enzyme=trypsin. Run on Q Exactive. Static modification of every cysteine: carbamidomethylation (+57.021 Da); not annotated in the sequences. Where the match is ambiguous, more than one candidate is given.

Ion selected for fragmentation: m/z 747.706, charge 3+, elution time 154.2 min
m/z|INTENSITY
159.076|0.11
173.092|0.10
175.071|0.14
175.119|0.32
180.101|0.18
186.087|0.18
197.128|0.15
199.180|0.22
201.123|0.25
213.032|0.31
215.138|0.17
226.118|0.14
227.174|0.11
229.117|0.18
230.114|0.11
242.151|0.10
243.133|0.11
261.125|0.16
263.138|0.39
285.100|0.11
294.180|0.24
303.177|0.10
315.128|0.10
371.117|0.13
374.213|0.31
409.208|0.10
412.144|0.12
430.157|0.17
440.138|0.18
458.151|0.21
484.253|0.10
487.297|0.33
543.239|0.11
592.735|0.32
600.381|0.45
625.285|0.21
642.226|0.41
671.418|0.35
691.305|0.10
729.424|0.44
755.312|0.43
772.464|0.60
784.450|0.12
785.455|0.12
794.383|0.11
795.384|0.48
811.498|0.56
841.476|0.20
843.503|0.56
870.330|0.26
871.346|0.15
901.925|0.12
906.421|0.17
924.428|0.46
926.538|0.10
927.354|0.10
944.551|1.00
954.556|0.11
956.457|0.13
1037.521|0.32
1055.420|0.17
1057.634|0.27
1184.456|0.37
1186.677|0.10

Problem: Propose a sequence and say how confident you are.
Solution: HM(ox)DGGQIDGQEITATAILAQR (firm)

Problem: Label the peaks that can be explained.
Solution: 173.092 is int. TA, 175.119 is y1+, 186.087 is int. GQ, 197.128 is int. IT-H2O, 199.180 is int. IL-CO, 201.123 is int. ID-CO, 215.138 is int. IT, 227.174 is int. IL, 229.117 is int. ID, 242.151 is int. QI, 243.133 is int. EI, 285.100 is b2+, 303.177 is y2+, 315.128 is int. GQE, 374.213 is y3+, 430.157 is int. DGQE, 487.297 is y4+, 592.735 is b11++, 600.381 is y5+, 642.226 is b6+, 671.418 is y6+, 755.312 is b7+, 772.464 is y7+, 843.503 is y8+, 870.330 is b8+, 926.538 is y9-H2O+, 927.354 is b9+, 944.551 is y9+, 1055.420 is b10+, 1057.634 is y10+, 1184.456 is b11+, 1186.677 is y11+

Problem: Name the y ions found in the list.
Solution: y1, y2, y3, y4, y5, y6, y7, y8, y9, y10 and y11.